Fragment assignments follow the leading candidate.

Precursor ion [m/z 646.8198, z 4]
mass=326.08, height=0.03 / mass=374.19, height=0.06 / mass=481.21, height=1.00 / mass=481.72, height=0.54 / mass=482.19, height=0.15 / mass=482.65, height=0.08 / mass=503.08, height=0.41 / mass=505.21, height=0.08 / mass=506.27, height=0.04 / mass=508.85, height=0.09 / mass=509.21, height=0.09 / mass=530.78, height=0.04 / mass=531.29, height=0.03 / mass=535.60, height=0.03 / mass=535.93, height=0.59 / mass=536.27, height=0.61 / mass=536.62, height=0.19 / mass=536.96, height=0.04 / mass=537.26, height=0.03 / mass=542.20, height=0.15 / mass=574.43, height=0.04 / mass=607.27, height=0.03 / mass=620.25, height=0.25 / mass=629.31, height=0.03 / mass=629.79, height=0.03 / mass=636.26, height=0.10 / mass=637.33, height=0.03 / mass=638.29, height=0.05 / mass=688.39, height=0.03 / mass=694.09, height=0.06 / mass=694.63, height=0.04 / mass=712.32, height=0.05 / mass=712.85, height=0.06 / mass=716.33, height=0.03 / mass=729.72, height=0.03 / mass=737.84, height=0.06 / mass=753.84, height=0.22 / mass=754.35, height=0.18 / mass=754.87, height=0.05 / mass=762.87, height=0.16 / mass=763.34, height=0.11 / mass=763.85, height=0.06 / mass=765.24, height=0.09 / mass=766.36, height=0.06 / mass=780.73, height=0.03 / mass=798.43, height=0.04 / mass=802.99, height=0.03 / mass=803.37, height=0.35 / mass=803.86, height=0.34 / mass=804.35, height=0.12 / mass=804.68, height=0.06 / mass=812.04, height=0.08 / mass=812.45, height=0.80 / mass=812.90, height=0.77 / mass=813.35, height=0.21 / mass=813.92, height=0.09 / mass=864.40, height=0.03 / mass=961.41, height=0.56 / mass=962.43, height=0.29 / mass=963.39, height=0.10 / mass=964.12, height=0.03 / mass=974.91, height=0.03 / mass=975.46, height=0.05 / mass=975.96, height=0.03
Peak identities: y3 at 374.19; y4 at 505.21; y5 at 636.26; y6 at 765.24; y7 at 864.40; y8 at 961.41; y8^2 at 481.21; y9^2 at 530.78; b9^2 at 712.32; b10^2 at 762.87; b11^2 at 812.45; b14^2 at 974.91; b10-H2O^2 at 753.84; b11-H2O^2 at 803.37; y4 13C at 506.27; y5 13C at 637.33; y6 13C at 766.36; y8 13C at 962.43
Suggested sequence: (tmtpro)-DSFHLDEQFTVPVEMMQAR - 0.99
PTMs: a TMTpro tag on the N-terminus
Formula: C107[13C]7H175N27[15N]2O35S2
Precursor error: +3.0 ppm
Explained intensity: 39%
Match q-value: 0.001
Measured neutral mass: 2583.250 Da
Stretches of unproven order: D1-F9, Q17-R19

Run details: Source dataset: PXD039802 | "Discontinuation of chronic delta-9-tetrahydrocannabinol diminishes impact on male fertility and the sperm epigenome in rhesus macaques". The sample was prepared from Macaca mulatta. Sample conditions: run type: fraction series; material: seminal fluid; mixed conditions: pre-THC, moderate THC, heavy THC and post-discontinuation samples plus pooled reference. Digestion of the proteins employed trypsin. The measurements were made on Orbitrap Fusion. Fragments were measured at unit resolution, so match them within 0.5 m/z.